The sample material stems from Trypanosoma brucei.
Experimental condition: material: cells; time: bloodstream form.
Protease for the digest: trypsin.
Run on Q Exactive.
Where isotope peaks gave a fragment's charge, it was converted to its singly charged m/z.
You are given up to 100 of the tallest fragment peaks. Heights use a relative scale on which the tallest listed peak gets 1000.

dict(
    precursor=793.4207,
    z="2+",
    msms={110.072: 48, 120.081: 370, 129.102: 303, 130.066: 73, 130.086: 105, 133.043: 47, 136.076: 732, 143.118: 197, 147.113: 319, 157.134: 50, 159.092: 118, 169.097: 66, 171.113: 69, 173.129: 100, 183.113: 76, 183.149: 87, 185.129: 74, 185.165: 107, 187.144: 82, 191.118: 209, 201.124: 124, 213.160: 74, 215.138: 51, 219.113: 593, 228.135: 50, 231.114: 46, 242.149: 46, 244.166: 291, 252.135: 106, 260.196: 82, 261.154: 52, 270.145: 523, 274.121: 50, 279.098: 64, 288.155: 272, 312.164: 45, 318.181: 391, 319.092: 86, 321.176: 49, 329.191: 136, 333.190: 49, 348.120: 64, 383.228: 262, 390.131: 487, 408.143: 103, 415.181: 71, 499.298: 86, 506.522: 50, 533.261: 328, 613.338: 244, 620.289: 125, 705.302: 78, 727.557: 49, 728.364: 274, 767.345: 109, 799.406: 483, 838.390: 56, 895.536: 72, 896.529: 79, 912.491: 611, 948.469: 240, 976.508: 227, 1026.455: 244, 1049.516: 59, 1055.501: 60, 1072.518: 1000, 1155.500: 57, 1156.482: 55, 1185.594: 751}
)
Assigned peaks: 329.191 is y3 +GPR; 499.298 is y5 +AV; 613.338 is y6 +N; 728.364 is y7 +D; 799.406 is y8 +A; 912.491 is y9 +L; 1072.518 is y10 +C(cam); 1185.594 is y11 +L; 201.124 is b2 +IS; 288.155 is b3 +S; 312.164 is y3-NH3; 1055.501 is y10-NH3; 183.113 is b2-H2O; 270.145 is b3-H2O; 383.228 is b4-H2O; 173.129 is a2; 228.135 is internal-AVG; 133.043 is imm(C(cam))
Match: ISSILC(cam)LADNAVGPR
Probability correct: 99%
Explained intensity: 40%
Backbone bonds with an ion: 10 of 14
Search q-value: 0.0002
From protein: Aminopeptidase, putative (Tb11.02.0070, Q386R3)
Position in protein: 375-389
Taxon: Trypanosoma brucei
Precursor neutral mass: 1584.827 Da
Stretches of unproven order: I1-S2, A11-V12, G13-R15